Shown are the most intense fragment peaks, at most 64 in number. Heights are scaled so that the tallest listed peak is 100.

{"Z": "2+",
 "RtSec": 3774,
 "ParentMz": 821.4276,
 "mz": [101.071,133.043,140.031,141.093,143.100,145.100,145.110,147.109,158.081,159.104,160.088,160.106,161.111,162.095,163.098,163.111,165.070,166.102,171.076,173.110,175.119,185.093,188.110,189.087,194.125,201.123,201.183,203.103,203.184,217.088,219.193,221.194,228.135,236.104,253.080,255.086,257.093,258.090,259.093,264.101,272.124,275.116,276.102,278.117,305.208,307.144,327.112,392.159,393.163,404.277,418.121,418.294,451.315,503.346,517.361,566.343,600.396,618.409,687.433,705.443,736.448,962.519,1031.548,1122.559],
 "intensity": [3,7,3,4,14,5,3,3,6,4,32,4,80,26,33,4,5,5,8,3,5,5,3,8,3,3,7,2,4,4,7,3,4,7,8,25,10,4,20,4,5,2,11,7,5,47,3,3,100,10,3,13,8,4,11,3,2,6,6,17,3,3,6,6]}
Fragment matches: 133.043 (imm C(cam)) | 189.087 (y2-H2O) | 305.208 (intact tag) | 418.294 (b1) | 517.361 (b2) | 600.396 (b3-H2O) | 618.409 (b3) | 687.433 (b4-H2O) | 705.443 (b4) | 962.519 (b6) | 1122.559 (b7)
Top hit: [+304.2054]-LVTSPC[+57.0215]C[+57.0215]IVTST
How sure: medium, 80%
Measured neutral mass: 1640.841 Da

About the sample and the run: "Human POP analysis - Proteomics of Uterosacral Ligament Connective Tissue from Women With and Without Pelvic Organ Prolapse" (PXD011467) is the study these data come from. Species of origin: Homo sapiens. Recorded for this sample: material: uterosacral ligament connective tissue. The sample was digested using trypsin. Spectrometer: Q Exactive.